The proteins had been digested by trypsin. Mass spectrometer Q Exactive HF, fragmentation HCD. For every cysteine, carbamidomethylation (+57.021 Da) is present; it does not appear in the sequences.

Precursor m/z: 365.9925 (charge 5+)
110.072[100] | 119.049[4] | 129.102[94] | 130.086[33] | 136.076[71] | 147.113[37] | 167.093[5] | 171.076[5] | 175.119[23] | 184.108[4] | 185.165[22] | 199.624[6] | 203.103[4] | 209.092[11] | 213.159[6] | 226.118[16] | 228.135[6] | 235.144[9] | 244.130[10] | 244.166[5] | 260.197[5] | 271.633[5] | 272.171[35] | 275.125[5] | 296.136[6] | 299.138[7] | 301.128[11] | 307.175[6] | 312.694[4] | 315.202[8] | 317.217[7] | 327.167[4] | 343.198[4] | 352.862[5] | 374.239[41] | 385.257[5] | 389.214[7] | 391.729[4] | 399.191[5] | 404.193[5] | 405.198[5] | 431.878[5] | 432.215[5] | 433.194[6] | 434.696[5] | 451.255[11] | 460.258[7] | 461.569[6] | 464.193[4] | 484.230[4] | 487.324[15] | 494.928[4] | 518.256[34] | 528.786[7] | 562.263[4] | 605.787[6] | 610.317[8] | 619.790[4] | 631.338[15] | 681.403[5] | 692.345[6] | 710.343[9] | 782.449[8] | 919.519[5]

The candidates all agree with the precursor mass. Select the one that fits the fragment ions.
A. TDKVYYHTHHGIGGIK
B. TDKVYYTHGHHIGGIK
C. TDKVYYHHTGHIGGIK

It's C: TDKVYYHHTGHIGGIK. A count of matched b and y ions gives 14 for A, 11 for B and 17 for C.

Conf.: secure
Peak labels:
147.113 → y(1)
260.197 → y(2)
317.217 → y(3)
374.239 → y(4)
487.324 → y(5)
244.166 → y(5)++
312.694 → y(6)++
681.403 → y(7)
782.449 → y(8)
391.729 → y(8)++
919.519 → y(9)
460.258 → y(9)++
307.175 → y(9)+++
528.786 → y(10)++
352.862 → y(10)+++
610.317 → y(11)++
461.569 → y(12)+++
129.102 → y(1)-H2O
130.086 → y(1)-NH3
451.255 → y(9)-H2O++
327.167 → b(3)-H2O
228.135 → int IGG
244.130 → int DK
275.125 → int HH
296.136 → int HTG
301.128 → int YH
343.198 → int DKV
433.194 → int HHTG
464.193 → int YYH
110.072 → imm(H)
136.076 → imm(Y)